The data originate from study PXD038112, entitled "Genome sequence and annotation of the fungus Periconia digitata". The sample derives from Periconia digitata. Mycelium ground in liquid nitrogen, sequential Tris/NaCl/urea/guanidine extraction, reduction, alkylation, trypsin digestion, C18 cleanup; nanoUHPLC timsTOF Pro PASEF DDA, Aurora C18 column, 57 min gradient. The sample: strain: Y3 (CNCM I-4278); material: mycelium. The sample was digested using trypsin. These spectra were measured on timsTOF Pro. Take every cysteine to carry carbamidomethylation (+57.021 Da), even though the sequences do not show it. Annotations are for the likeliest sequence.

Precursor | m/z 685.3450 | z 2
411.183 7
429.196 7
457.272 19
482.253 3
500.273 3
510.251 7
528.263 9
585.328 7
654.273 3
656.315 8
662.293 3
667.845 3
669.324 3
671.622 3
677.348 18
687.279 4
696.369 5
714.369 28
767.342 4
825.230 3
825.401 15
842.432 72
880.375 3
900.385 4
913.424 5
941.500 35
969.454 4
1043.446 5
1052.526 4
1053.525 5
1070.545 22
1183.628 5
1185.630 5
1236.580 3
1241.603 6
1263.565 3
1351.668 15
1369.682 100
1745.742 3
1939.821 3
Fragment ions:
457.272	y5
585.328	y6 +Q
714.369	y7 +E
842.432	y8 +Q
941.500	y9 +V
1070.545	y10 +E
1183.628	y11 +I
429.196	b4
528.263	b5 +V
656.315	b6 +Q
913.424	b8 +EQ
696.369	y7-H2O
825.401	y8-NH3
1052.526	y10-H2O
1053.525	y10-NH3
411.183	b4-H2O
510.251	b5-H2O
767.342	b7-H2O
1369.682	p
Suggested sequence: EGIEVQEQGPGVK
Reliability: 99%
Other candidates: -
Modifications: none; Precursor error: -9.5 ppm; Share of listed intensity explained: 79%; Bond coverage: 7 of 12; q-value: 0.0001; Neutral mass: 1368.675 Da